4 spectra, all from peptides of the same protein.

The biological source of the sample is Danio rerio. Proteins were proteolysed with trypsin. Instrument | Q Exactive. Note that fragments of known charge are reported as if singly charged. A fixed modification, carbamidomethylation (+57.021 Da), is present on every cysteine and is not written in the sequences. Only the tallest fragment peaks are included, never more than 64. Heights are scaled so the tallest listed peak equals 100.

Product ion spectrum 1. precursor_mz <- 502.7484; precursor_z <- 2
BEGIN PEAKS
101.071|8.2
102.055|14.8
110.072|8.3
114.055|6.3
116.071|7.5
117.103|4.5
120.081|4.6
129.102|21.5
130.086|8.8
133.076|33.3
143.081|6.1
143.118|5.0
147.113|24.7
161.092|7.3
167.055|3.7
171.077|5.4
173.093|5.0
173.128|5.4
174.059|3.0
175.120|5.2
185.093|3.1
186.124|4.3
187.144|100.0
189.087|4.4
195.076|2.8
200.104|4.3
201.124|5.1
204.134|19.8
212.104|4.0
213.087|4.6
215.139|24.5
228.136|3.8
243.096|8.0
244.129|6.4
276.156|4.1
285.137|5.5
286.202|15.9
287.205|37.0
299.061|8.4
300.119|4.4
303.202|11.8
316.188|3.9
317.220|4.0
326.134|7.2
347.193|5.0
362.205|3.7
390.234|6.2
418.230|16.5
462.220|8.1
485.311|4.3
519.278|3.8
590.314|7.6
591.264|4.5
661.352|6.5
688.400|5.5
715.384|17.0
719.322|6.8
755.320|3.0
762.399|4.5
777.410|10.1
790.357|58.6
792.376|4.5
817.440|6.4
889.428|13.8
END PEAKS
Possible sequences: {"TLAQEDAEK": "firm"}
Fragment matches:
BEGIN PEAKS
101.071|8.2 immonium Q
102.055|14.8 immonium E
110.072|8.3 unassigned
114.055|6.3 unassigned
116.071|7.5 unassigned
117.103|4.5 unassigned
120.081|4.6 unassigned
129.102|21.5 y1-H2O
130.086|8.8 y1-NH3
133.076|33.3 unassigned
143.081|6.1 unassigned
143.118|5.0 unassigned
147.113|24.7 y1
161.092|7.3 unassigned
167.055|3.7 unassigned
171.077|5.4 unassigned
173.093|5.0 unassigned
173.128|5.4 unassigned
174.059|3.0 unassigned
175.120|5.2 unassigned
185.093|3.1 unassigned
186.124|4.3 unassigned
187.144|100.0 a2
189.087|4.4 unassigned
195.076|2.8 unassigned
200.104|4.3 unassigned
201.124|5.1 unassigned
204.134|19.8 unassigned
212.104|4.0 unassigned
213.087|4.6 unassigned
215.139|24.5 b2
228.136|3.8 unassigned
243.096|8.0 unassigned
244.129|6.4 unassigned
276.156|4.1 y2
285.137|5.5 unassigned
286.202|15.9 unassigned
287.205|37.0 unassigned
299.061|8.4 unassigned
300.119|4.4 unassigned
303.202|11.8 unassigned
316.188|3.9 unassigned
317.220|4.0 unassigned
326.134|7.2 unassigned
347.193|5.0 y3
362.205|3.7 unassigned
390.234|6.2 unassigned
418.230|16.5 unassigned
462.220|8.1 y4
485.311|4.3 unassigned
519.278|3.8 unassigned
590.314|7.6 unassigned
591.264|4.5 y5
661.352|6.5 unassigned
688.400|5.5 unassigned
715.384|17.0 unassigned
719.322|6.8 y6
755.320|3.0 unassigned
762.399|4.5 unassigned
777.410|10.1 unassigned
790.357|58.6 y7
792.376|4.5 unassigned
817.440|6.4 unassigned
889.428|13.8 unassigned
END PEAKS

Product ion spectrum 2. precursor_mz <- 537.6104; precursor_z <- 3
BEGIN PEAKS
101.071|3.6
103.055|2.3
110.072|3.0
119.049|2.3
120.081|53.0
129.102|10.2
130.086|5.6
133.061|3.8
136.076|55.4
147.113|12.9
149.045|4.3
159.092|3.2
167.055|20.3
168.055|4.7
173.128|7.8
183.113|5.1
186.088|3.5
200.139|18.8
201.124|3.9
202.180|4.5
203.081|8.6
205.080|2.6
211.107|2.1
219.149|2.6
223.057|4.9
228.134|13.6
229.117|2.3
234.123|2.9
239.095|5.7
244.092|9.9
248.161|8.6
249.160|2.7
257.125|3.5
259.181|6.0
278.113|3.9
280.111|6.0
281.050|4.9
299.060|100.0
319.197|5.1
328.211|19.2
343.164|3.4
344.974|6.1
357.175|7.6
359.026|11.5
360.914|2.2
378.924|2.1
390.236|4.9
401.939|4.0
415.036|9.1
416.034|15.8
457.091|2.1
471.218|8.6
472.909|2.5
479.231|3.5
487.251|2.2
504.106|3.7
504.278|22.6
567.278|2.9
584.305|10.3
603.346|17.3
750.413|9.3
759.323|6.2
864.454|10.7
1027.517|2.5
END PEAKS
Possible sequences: {"NLDQLYNFVNAATK": "firm"}
Fragment matches:
BEGIN PEAKS
101.071|3.6 immonium Q
103.055|2.3 unassigned
110.072|3.0 unassigned
119.049|2.3 unassigned
120.081|53.0 immonium F
129.102|10.2 y1-H2O
130.086|5.6 y1-NH3
133.061|3.8 unassigned
136.076|55.4 immonium Y
147.113|12.9 y1
149.045|4.3 unassigned
159.092|3.2 unassigned
167.055|20.3 unassigned
168.055|4.7 unassigned
173.128|7.8 unassigned
183.113|5.1 unassigned
186.088|3.5 int(NA)
200.139|18.8 a2
201.124|3.9 int(LD-CO)
202.180|4.5 unassigned
203.081|8.6 unassigned
205.080|2.6 unassigned
211.107|2.1 b2-NH3
219.149|2.6 unassigned
223.057|4.9 unassigned
228.134|13.6 b2
229.117|2.3 int(LD)
234.123|2.9 unassigned
239.095|5.7 unassigned
244.092|9.9 int(DQ)
248.161|8.6 y2
249.160|2.7 unassigned
257.125|3.5 int(NAA)
259.181|6.0 unassigned
278.113|3.9 int(YN)
280.111|6.0 unassigned
281.050|4.9 unassigned
299.060|100.0 unassigned
319.197|5.1 y3
328.211|19.2 unassigned
343.164|3.4 b3
344.974|6.1 unassigned
357.175|7.6 int(LDQ)
359.026|11.5 unassigned
360.914|2.2 unassigned
378.924|2.1 unassigned
390.236|4.9 y4
401.939|4.0 unassigned
415.036|9.1 unassigned
416.034|15.8 unassigned
457.091|2.1 unassigned
471.218|8.6 b4
472.909|2.5 unassigned
479.231|3.5 unassigned
487.251|2.2 y5-NH3
504.106|3.7 unassigned
504.278|22.6 y5
567.278|2.9 b5-NH3
584.305|10.3 b5
603.346|17.3 y6
750.413|9.3 y7
759.323|6.2 unassigned
864.454|10.7 y8
1027.517|2.5 y9
END PEAKS

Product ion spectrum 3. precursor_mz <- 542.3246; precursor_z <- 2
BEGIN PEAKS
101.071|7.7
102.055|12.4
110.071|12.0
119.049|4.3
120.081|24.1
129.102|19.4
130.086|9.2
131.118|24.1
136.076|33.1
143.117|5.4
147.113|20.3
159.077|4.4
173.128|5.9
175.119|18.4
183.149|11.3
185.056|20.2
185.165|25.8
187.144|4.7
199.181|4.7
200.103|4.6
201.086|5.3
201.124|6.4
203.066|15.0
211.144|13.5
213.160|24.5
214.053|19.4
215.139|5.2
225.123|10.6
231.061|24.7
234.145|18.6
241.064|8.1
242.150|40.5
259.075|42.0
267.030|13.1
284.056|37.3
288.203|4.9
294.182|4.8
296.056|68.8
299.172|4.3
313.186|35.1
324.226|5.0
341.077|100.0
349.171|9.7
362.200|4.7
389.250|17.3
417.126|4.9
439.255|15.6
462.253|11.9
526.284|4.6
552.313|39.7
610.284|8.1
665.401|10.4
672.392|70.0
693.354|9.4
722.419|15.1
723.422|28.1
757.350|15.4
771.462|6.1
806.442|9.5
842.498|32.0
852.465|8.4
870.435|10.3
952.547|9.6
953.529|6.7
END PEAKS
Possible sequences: {"IQAVPIIDSK": "firm"}
Fragment matches:
BEGIN PEAKS
101.071|7.7 immonium Q
102.055|12.4 unassigned
110.071|12.0 unassigned
119.049|4.3 unassigned
120.081|24.1 unassigned
129.102|19.4 y1-H2O
130.086|9.2 y1-NH3
131.118|24.1 unassigned
136.076|33.1 unassigned
143.117|5.4 unassigned
147.113|20.3 y1
159.077|4.4 unassigned
173.128|5.9 unassigned
175.119|18.4 unassigned
183.149|11.3 unassigned
185.056|20.2 unassigned
185.165|25.8 unassigned
187.144|4.7 unassigned
199.181|4.7 unassigned
200.103|4.6 unassigned
201.086|5.3 unassigned
201.124|6.4 unassigned
203.066|15.0 unassigned
211.144|13.5 unassigned
213.160|24.5 unassigned
214.053|19.4 unassigned
215.139|5.2 unassigned
225.123|10.6 b2-NH3
231.061|24.7 unassigned
234.145|18.6 y2
241.064|8.1 unassigned
242.150|40.5 b2
259.075|42.0 unassigned
267.030|13.1 unassigned
284.056|37.3 unassigned
288.203|4.9 unassigned
294.182|4.8 unassigned
296.056|68.8 unassigned
299.172|4.3 int(QAV)
313.186|35.1 b3
324.226|5.0 int(PII)
341.077|100.0 unassigned
349.171|9.7 y3
362.200|4.7 unassigned
389.250|17.3 unassigned
417.126|4.9 unassigned
439.255|15.6 int(PIID)
462.253|11.9 y4
526.284|4.6 int(PIIDS)
552.313|39.7 unassigned
610.284|8.1 unassigned
665.401|10.4 unassigned
672.392|70.0 y6
693.354|9.4 unassigned
722.419|15.1 unassigned
723.422|28.1 unassigned
757.350|15.4 unassigned
771.462|6.1 y7
806.442|9.5 unassigned
842.498|32.0 y8
852.465|8.4 unassigned
870.435|10.3 unassigned
952.547|9.6 y9-H2O
953.529|6.7 y9-NH3
END PEAKS

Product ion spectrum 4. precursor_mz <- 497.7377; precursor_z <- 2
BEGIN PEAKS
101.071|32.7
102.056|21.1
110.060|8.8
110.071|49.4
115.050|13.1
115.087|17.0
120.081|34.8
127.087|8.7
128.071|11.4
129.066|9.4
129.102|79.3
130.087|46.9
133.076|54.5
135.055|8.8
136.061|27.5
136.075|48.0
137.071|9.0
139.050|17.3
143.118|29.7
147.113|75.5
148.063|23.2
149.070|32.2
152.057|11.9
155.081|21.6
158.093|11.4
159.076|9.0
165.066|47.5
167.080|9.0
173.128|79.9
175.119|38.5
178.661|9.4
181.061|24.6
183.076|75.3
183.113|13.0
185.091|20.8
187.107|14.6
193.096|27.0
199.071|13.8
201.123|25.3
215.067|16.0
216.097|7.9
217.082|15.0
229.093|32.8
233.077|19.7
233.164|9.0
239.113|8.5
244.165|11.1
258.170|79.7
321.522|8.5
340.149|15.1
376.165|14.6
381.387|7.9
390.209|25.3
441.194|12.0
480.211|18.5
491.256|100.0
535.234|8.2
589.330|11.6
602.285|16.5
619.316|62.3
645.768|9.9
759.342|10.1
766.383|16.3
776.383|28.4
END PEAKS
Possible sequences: {"GGNFQTGGTR": "firm"}
Fragment matches:
BEGIN PEAKS
101.071|32.7 immonium Q
102.056|21.1 unassigned
110.060|8.8 unassigned
110.071|49.4 unassigned
115.050|13.1 b2
115.087|17.0 unassigned
120.081|34.8 immonium F
127.087|8.7 unassigned
128.071|11.4 unassigned
129.066|9.4 unassigned
129.102|79.3 unassigned
130.087|46.9 unassigned
133.076|54.5 unassigned
135.055|8.8 unassigned
136.061|27.5 unassigned
136.075|48.0 unassigned
137.071|9.0 unassigned
139.050|17.3 unassigned
143.118|29.7 unassigned
147.113|75.5 unassigned
148.063|23.2 unassigned
149.070|32.2 unassigned
152.057|11.9 unassigned
155.081|21.6 unassigned
158.093|11.4 y1-NH3
159.076|9.0 unassigned
165.066|47.5 unassigned
167.080|9.0 unassigned
173.128|79.9 unassigned
175.119|38.5 y1
178.661|9.4 unassigned
181.061|24.6 unassigned
183.076|75.3 unassigned
183.113|13.0 unassigned
185.091|20.8 unassigned
187.107|14.6 unassigned
193.096|27.0 unassigned
199.071|13.8 unassigned
201.123|25.3 unassigned
215.067|16.0 unassigned
216.097|7.9 int(TGG)
217.082|15.0 unassigned
229.093|32.8 b3
233.077|19.7 unassigned
233.164|9.0 unassigned
239.113|8.5 unassigned
244.165|11.1 unassigned
258.170|79.7 unassigned
321.522|8.5 unassigned
340.149|15.1 unassigned
376.165|14.6 b4
381.387|7.9 unassigned
390.209|25.3 y4
441.194|12.0 unassigned
480.211|18.5 unassigned
491.256|100.0 y5
535.234|8.2 unassigned
589.330|11.6 unassigned
602.285|16.5 y6-NH3
619.316|62.3 y6
645.768|9.9 unassigned
759.342|10.1 unassigned
766.383|16.3 y7
776.383|28.4 unassigned
END PEAKS

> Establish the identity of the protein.
Plectin isoform X1 (plecb, A0A8M9PDC8).